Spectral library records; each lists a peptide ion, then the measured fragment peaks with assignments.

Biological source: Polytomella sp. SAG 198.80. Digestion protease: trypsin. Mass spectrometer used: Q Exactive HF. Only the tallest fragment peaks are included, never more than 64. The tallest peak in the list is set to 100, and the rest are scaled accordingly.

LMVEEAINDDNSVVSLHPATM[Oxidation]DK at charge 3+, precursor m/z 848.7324
(169.132 5%)
(205.063 6%)
(217.135 10%) (a2)
(229.116 5%)
(245.130 13%) (b2)
(276.099 7%)
(330.127 6%) (int. EEA)
(344.197 3%) (b3)
(358.159 7%) (int. VEE)
(398.179 3%)
(409.242 3%)
(426.270 3%)
(429.197 5%) (int. VEEA)
(510.222 4%) (y4)
(528.161 4%)
(538.285 4%)
(542.277 3%)
(581.262 3%) (y5)
(607.308 3%) (y11++)
(614.311 31%) (y6-CH4SO)
(628.216 3%)
(660.295 5%) (y6-H2O)
(673.315 5%) (b6)
(678.307 64%) (y6)
(699.402 4%)
(701.343 6%)
(733.360 4%) (y14-CH4SO++)
(751.364 9%) (y7-CH4SO)
(765.365 6%) (y14++)
(780.353 4%)
(788.374 12%)
(796.451 33%)
(798.338 4%) (y7-NH3)
(815.361 23%) (y7)
(818.428 3%)
(822.869 7%) (y15++)
(833.392 3%)
(840.380 3%)
(864.439 3%)
(869.378 5%)
(871.385 6%) (y16-NH3++)
(879.891 17%) (y16++)
(901.458 7%)
(904.441 4%)
(928.430 12%) (y8)
(935.395 7%)
(951.485 22%) (y9-CH4SO)
(959.498 12%)
(984.449 5%)
(1006.512 4%)
(1015.477 50%) (b9)
(1025.921 4%)
(1036.476 4%) (y19++)
(1050.549 33%) (y10-CH4SO)
(1063.478 6%)
(1081.488 7%)
(1114.545 56%) (y10)
(1122.562 8%)
(1176.512 9%)
(1194.551 18%)
(1213.604 8%) (y11)
(1233.538 100%)
(1300.645 11%) (y12)
(1419.602 30%)
Reliability: 99%

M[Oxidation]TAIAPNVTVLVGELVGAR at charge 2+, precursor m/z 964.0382
(249.090 3%) (b2)
(320.127 3%) (b3)
(405.216 1%) (a4)
(433.211 2%) (b4)
(701.394 3%) (y7)
(800.459 3%) (y8)
(913.548 5%) (y9)
(1012.614 3%) (y10)
(1088.577 1%)
(1113.661 11%) (y11)
(1212.732 3%) (y12)
(1309.745 1%) (y13-NH3)
(1326.762 3%) (y13)
(1405.779 3%)
(1415.695 2%)
(1423.824 100%) (y14)
(1476.830 1%)
(1494.861 38%) (y15)
(1607.937 11%) (y16)
(1678.968 3%) (y17)
Reliability: 99%